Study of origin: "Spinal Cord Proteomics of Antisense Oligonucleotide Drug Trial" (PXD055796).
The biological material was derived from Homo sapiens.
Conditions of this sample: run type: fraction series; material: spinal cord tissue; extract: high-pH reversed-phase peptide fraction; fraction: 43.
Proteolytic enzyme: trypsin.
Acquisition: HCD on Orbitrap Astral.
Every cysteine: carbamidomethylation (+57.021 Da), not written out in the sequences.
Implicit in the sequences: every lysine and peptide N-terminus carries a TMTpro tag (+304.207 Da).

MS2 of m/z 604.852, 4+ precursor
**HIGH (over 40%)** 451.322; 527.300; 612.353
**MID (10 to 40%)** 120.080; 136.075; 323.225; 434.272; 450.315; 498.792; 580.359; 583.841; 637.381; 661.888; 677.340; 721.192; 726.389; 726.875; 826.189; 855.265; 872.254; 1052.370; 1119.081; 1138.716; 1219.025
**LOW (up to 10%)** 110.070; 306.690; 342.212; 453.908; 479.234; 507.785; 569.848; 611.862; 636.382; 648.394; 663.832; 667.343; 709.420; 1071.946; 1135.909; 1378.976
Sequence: VAHALAEGLGVIACIGEK
Probability: 99%
Alternatives: none
Mods: only the fixed ones
Elemental formula: C95[13C]14H184N24[15N]4O30S
Cleavages seen: 11 of 17
Protein's organism: Homo sapiens
Observed mass: 2415.379 Da
Peak annotations: 451.32 [y1] | 580.36 [y2] | 637.38 [y3] | 306.69 [b3²⁺] | 342.21 [b4²⁺] | 434.27 [b6²⁺] | 498.79 [b7²⁺] | 527.30 [b8²⁺] | 583.84 [b9²⁺] | 612.35 [b10²⁺] | 661.89 [b11²⁺] | 709.42 [b12-H2O²⁺] | 110.07 [imm. H]